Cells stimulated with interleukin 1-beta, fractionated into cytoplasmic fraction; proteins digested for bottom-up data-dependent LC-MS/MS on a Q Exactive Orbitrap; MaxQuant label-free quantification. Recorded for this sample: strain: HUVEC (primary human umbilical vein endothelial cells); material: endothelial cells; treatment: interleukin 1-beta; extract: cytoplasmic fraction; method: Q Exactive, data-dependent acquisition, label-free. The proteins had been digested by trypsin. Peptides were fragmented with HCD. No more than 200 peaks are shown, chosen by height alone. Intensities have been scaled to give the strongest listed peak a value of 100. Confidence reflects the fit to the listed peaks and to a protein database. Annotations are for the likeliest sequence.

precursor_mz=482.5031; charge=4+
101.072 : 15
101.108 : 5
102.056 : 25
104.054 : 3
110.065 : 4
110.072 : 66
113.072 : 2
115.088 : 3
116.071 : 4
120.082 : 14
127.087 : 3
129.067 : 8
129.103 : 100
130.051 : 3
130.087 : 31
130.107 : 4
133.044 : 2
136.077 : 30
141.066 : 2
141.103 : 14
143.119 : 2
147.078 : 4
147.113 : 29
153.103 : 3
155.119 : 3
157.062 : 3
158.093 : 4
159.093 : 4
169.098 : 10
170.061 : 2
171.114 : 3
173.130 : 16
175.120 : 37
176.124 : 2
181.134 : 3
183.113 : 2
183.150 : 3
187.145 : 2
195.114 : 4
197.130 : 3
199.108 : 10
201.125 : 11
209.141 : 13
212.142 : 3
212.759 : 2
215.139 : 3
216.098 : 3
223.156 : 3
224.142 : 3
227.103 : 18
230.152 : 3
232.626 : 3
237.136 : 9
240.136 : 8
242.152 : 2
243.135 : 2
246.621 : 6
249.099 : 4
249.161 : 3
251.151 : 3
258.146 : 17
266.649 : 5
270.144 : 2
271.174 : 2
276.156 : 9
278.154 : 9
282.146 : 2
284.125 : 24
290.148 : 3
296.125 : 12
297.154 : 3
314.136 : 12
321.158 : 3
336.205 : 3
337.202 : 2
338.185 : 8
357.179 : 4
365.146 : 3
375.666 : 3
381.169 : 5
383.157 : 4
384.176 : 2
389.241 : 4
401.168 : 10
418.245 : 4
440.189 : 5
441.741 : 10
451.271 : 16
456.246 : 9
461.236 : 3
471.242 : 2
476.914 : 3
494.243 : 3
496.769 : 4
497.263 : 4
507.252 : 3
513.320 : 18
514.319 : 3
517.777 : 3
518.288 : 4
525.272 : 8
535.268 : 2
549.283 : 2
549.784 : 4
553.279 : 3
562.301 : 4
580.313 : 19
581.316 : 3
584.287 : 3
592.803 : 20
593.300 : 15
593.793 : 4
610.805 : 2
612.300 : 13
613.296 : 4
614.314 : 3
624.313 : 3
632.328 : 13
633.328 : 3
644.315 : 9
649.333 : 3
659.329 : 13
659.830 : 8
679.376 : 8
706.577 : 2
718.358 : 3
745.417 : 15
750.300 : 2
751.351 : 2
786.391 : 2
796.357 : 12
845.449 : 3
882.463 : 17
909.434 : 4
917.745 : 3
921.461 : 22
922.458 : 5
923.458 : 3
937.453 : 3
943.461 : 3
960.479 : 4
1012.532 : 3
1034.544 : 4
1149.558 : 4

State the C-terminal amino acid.
Lysine, K.

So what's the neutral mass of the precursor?
That works out to 1925.983 Da: (m/z − 1.00728) × 4.

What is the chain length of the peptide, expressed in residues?
The peptide has 17 residues.

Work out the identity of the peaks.
  147.113 y1
  276.156 y2
  389.241 y3
  518.288 y4
  632.328 y5
  745.417 y6
  882.463 y7
  441.741 y7²⁺
  549.283 y9²⁺
  592.803 y10²⁺
  649.333 y11²⁺
  230.152 b2
  456.246 b4
  129.103 y1-H2O
  130.087 y1-NH3
  258.146 y2-H2O
  614.314 y5-H2O
  496.769 y8-H2O²⁺
  497.263 y8-NH3²⁺
  584.287 y10-NH3²⁺
  212.142 b2-H2O
  525.272 b5-H2O
  612.300 b6-H2O
  101.108 a1
  296.125 int(PES-H2O)
  314.136 int(PES)
  357.179 int(LNE)
  401.168 int(PESS)
  440.189 int(SSQH)
  101.072 imm Q
  102.056 imm E
  110.072 imm H
  130.107 y1-H2O iso1
  593.300 y10²⁺ iso1
  633.328 y5 iso1

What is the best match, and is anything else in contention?
KTPESSLSSQHLNELEK
Estimated probability: 99%

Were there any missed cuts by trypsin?
1, C-terminal to K1.